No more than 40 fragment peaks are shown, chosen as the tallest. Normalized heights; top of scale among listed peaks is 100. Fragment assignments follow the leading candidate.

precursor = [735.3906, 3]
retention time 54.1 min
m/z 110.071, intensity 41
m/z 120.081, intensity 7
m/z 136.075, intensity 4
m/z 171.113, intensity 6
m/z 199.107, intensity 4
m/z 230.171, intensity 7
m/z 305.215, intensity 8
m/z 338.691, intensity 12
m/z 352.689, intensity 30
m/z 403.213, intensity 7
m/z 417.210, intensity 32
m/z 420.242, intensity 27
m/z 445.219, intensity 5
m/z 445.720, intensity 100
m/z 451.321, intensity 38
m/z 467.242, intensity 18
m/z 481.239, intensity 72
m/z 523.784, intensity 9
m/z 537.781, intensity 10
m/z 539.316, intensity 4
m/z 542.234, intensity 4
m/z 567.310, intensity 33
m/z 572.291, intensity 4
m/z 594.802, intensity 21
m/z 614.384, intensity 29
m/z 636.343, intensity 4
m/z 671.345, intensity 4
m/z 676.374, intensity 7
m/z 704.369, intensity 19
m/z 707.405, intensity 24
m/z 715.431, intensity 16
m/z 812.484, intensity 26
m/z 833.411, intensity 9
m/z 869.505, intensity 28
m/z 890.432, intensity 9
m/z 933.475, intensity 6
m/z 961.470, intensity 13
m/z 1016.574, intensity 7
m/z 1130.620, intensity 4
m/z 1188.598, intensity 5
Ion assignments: Imm-H 110.071 | Imm-F 120.081 | Imm-Y 136.075 | int. PT-28 171.113 | int. PT 199.107 | tag ion 305.215 | b(3)(2+) 352.689 | b(4)(2+) 417.210 | b(1) 420.242 | b(5)(2+) 445.720 | y(1) 451.321 | b(6)(2+) 481.239 | b(7)(2+) 537.781 | a(2) 539.316 | b(2) 567.310 | b(8)(2+) 594.802 | y(2) 614.384 | a(3) 676.374 | b(3) 704.369 | y(3) 715.431 | y(4) 812.484 | b(4) 833.411 | y(5) 869.505 | b(5) 890.432 | a(6) 933.475 | b(6) 961.470 | y(6) 1016.574 | y(7) 1130.620 | b(8) 1188.598
Rank 1: [TMTpro]-DFHEGAINFGPTYK[TMTpro]
Certainty: 0.99
Modifications: a TMTpro tag on the N-terminus and a TMTpro tag on K14
Bonds covered: 13 of 13
Organism: Homo sapiens
Neutral mass: 2203.150 Da
Order taken from the database: none

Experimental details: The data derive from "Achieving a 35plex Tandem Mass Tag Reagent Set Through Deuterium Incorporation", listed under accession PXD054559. Biological source: Homo sapiens. The sample: material: cells. Enzyme: trypsin. Acquired with HCD fragmentation.